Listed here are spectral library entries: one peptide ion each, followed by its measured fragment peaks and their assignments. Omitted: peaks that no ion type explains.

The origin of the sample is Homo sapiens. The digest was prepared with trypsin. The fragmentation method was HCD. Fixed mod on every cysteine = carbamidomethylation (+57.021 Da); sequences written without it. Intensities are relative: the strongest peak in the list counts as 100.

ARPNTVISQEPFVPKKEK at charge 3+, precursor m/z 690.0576
101.07	13	immonium Q
102.06	16	immonium E
129.10	25	y1-H2O
216.10	25	internal-NT
217.13	15	internal-PF-CO
226.16	17	internal-PK
228.15	10	b2
245.13	18	internal-PF
258.11	10	internal-QE
320.18	20	b6++
344.20	10	internal-PFV
345.14	15	internal-SQE
354.25	10	internal-PKK
376.72	11	b7++
404.25	11	y3
486.80	55	y8++
487.30	65	y8++ isotope
540.29	19	b5
542.31	9	y9-H2O++
548.79	16	b10++
629.40	91	y5
639.36	62	b6
684.38	10	parent-NH3+++
724.45	10	a7
728.46	20	y6
752.44	67	b7
839.47	18	b8
875.54	11	y7
967.53	25	b9
972.59	100	y8
1068.58	15	a10
1096.57	59	b10
1101.64	11	y9
Match probability: 0.99

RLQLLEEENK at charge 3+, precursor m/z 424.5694
101.07	13	immonium Q
102.06	19	immonium E
129.10	45	y1-H2O
130.09	11	y1-NH3
147.11	16	y1
242.15	12	internal-LQ
244.13	12	y2-NH3
261.16	32	y2
270.19	24	b2
370.26	18	a3
372.19	18	y3-H2O
398.25	94	b3
483.34	100	a4
511.34	94	b4
519.24	12	y4
624.42	14	b5
630.27	18	y5-H2O
648.28	33	y5
735.46	38	b6-H2O
Match probability: 0.99

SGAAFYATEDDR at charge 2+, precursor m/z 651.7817
102.06	12	immonium E
120.08	41	immonium F
136.08	60	immonium Y
145.06	32	b2
175.12	37	y1
216.10	100	b3
259.14	9	a4
269.12	17	b4-H2O
287.13	44	b4
290.15	46	y2
387.16	10	y3-H2O
405.17	16	y3
406.21	9	a5
416.19	11	b5-H2O
434.20	17	b5
534.22	9	y4
635.26	33	y5
706.30	82	y6
869.36	98	y7
1016.43	52	y8
1087.48	17	y9
Match probability: 0.99

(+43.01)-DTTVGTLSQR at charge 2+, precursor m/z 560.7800
242.08	7	b2-H2O
260.09	4	b2
303.18	3	y2
343.12	42	b3-H2O
361.13	8	b3
390.21	10	y3
442.19	13	b4-H2O
503.29	8	y4
604.34	11	y5
643.35	8	y6-H2O
661.36	100	y6
742.42	3	y7-H2O
760.43	29	y7
861.48	7	y8
Match probability: 0.99

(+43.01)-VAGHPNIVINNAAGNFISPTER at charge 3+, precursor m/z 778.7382
228.13	9	internal-NI
229.09	18	internal-NN
300.13	11	internal-NNA
319.14	6	internal-GNF
342.18	10	internal-INN
380.20	7	a4
408.20	23	b4
416.23	12	b8++
472.77	10	b9++
502.26	36	y4
529.79	7	b10++
578.30	10	b11-NH3++
586.81	49	b11++
589.29	100	y5
613.82	14	b12-NH3++
619.29	7	b6
622.33	66	b12++
702.38	80	y6
732.38	41	b7
808.40	9	b16-NH3++
816.91	28	b16++
831.44	83	b8
849.44	34	y7
944.53	54	b9
963.49	23	y8
1003.48	17	y9-NH3
1020.51	88	y9
1058.57	22	b10
1074.52	13	y10-NH3
1091.55	68	y10
1162.58	13	y11
1172.61	12	b11
1243.65	10	b12
1314.69	6	b13
Match probability: 0.99